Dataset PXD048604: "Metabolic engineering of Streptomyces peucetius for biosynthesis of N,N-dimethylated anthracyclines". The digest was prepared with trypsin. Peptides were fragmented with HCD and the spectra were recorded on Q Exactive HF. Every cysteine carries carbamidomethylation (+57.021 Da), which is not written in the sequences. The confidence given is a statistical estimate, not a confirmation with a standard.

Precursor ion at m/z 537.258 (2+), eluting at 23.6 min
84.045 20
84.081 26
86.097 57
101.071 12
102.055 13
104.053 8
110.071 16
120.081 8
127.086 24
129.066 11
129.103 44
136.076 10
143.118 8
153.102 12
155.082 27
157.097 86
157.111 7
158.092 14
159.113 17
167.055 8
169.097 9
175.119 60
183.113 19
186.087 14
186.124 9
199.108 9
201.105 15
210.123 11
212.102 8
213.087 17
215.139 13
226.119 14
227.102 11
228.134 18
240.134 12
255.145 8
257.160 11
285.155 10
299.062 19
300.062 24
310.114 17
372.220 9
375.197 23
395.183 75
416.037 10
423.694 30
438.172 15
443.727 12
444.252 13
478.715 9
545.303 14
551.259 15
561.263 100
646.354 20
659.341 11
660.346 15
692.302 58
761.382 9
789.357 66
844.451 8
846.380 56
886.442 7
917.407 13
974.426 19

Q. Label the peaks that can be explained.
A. y1 +R (175.119) | y3 +AE (375.197) | y5 +GE (561.263) | y6 +M (692.302) | y7 +P (789.357) | y7 2+ (395.183) | y8 +G (846.380) | y8 2+ (423.694) | y9 +A (917.407) | y10 +G (974.426) | b2 +VG (157.097) | b3 +A (228.134) | b4 +G (285.155) | y1-NH3 (158.092) | y10-H2O 2+ (478.715) | b3-H2O (210.123) | a2 (129.103) | a4 (257.160) | int(GA-CO) (101.071) | int(GP-CO) (127.086) | int(GA) (129.066) | int(GP) (155.082) | int(GAG) (186.087) | int(AGP) (226.119) | E-H2O immonium (84.045) | E immonium (102.055) | M immonium (104.053)

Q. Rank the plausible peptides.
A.
1) VGAGPMGEAER: 99%

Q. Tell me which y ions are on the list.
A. y1, y3, y5, y6, y7, y8, y9 and y10.

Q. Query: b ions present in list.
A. b2, b3 and b4.

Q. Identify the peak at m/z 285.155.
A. For m/z 285.155, the assignment is b4: the first 4 residues (VGAG), charge 1+.

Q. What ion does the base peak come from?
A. m/z 561.263 is y5: the last 5 residues (GEAER), charge 1+.